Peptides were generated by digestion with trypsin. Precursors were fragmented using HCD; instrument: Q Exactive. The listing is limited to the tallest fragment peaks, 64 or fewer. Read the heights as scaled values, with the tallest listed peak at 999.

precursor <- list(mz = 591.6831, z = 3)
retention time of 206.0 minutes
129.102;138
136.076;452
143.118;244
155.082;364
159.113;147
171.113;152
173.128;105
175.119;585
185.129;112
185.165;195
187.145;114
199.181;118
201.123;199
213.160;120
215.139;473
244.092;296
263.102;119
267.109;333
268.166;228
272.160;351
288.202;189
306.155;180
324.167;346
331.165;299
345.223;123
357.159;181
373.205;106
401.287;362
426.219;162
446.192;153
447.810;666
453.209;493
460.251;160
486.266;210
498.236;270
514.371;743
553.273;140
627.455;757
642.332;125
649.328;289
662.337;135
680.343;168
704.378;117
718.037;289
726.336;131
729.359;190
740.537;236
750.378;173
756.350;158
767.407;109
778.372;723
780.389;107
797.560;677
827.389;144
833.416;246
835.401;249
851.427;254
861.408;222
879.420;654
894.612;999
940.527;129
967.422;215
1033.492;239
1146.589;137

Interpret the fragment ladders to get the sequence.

The precursor is at m/z 591.6831, its charge is 3+, and its neutral mass is 1772.027 Da.

y ions in order from the C-terminus, measured from water plus a proton (19.018):
y1 175.119: +156.101 = R
y2 288.202: +113.083 = L/I
y3 401.287: +113.085 = L/I
y4 514.371: +113.084 = L/I
y5 627.455: +113.084 = L/I
y6 740.537: +113.082 = L/I
y7 797.560: +57.023 = G
y8 894.612: +97.052 = P
MH+ minus the last y ion: 878.42 = residues not identified by this step

b ladder as read from the N-terminus, with a proton (1.007) as the base:
b 486.266: +485.259 = residues not identified by this step
b 649.328: +163.062 = Y
b 778.372: +129.044 = E
b 879.420: +101.048 = T
b 1033.492: +154.072 = tentatively G + P, order unknown

Result: <485.259>YETPGLLLLLR, incomplete where a mass is shown. L stands for leucine or isoleucine, which have the same mass.

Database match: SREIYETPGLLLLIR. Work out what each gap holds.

Gap 485.259 -> SREI (485.260)
Its calculated mass is 1772.020 Da, and the precursor gives 1772.027.

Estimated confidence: 99%
Fragment annotation:
- 894.612: y8
- 627.455: y5
- 514.371: y4
- 778.372: b6
- 797.560: y7
- 447.810: y8^2
- 879.420: b7
- 175.119: y1
- 136.076: imm Y
- 155.082: internal PG
- 401.287: y3
- 649.328: b5
- 851.427: a7
- 143.118: internal GL-CO
- 1033.492: b9
- 740.537: y6
- 268.166: internal PGL
- 861.408: b7-H2O
- 486.266: b4
- 288.202: y2
- 750.378: a6
- 171.113: internal GL